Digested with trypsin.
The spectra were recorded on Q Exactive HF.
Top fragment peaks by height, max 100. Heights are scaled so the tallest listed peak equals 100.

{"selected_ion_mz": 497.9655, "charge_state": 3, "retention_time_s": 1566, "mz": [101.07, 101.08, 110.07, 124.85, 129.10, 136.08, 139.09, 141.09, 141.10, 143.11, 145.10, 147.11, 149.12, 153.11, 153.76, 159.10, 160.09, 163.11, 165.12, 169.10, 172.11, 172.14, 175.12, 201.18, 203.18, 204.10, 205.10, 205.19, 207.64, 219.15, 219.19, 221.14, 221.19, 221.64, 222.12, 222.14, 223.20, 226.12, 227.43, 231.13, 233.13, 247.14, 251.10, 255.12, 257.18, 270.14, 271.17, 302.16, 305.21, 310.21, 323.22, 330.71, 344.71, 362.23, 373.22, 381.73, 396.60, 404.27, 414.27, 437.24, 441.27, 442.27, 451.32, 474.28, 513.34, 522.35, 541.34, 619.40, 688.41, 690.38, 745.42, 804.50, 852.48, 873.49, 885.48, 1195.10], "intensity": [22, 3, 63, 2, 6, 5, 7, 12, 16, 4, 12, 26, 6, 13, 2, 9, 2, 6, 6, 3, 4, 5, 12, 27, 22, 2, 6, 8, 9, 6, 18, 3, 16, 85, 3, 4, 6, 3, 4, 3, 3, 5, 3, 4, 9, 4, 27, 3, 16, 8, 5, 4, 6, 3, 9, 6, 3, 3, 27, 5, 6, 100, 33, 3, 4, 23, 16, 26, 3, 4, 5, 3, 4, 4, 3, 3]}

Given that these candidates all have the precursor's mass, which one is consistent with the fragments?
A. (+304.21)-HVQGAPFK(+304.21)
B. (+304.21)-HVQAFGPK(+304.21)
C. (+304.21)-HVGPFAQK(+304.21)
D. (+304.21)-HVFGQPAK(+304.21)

The peptide is (+304.21)-HVFGQPAK(+304.21) (D). In terms of matched b and y ions, the counts are 5 for A, 5 for B, 5 for C and 15 for D.

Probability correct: 0.99
Fragment annotation: b1 = 442.27; b1²⁺ = 221.64; H immonium = 110.07; y1 = 451.32; b2²⁺ = 271.17; a1 = 414.27; y3 = 619.40; y2 = 522.35; Q immonium = 101.07; b2 = 541.34; whole tag = 305.21; b4²⁺ = 373.22; y3²⁺ = 310.21; internal FG = 205.10; b3²⁺ = 344.71; internal VF-CO = 219.15; internal VF = 247.14; b5²⁺ = 437.24; b4 = 745.42; b1²⁺ isotope = 222.14; a2 = 513.34; b5 = 873.49; internal QP = 226.12; b3 = 688.41; internal PA = 169.10; y5 = 804.50